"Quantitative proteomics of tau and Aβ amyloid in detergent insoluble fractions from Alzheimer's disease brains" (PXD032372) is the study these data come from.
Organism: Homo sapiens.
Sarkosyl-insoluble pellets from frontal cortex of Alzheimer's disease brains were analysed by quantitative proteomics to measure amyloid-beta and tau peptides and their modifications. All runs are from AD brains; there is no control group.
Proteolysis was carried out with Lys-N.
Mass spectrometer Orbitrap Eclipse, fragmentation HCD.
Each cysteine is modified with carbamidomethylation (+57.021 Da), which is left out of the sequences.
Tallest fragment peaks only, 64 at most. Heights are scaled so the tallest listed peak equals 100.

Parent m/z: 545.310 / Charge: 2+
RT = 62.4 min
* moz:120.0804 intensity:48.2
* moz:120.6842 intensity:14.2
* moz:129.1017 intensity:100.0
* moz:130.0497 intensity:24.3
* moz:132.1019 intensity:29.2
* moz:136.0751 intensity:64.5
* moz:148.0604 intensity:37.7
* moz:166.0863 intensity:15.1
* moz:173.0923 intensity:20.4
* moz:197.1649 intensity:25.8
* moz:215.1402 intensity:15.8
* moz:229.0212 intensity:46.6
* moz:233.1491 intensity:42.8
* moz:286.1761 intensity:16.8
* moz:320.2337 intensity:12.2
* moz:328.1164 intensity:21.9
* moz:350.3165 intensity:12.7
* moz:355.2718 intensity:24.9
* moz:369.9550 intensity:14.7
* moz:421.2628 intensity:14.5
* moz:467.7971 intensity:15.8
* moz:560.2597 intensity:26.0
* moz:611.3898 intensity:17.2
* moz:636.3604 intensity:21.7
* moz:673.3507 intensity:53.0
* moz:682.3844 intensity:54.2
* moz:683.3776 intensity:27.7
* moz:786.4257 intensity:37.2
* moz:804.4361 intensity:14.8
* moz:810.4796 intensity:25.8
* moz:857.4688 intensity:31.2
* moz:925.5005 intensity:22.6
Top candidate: KSSEQILATL 0.99
Modified residues: none; Elemental formula: C47H84N12O17; Calculated monoisotopic mass: 1088.6077 Da; Intensity explained: 27%; Backbone bonds with an ion: 5 of 9; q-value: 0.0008; Source protein: Pre-mRNA-processing factor 19 (PRPF19, Q9UMS4); Protein positions: 251-260; Organism: Homo sapiens
Marked peaks: b6+ at 673.3507; y2+ at 233.1491; b7+ at 786.4257; b8+ at 857.4688; y1+ at 132.1019; b5+ at 560.2597; y3-H2O+ at 286.1761; y2-H2O+ at 215.1402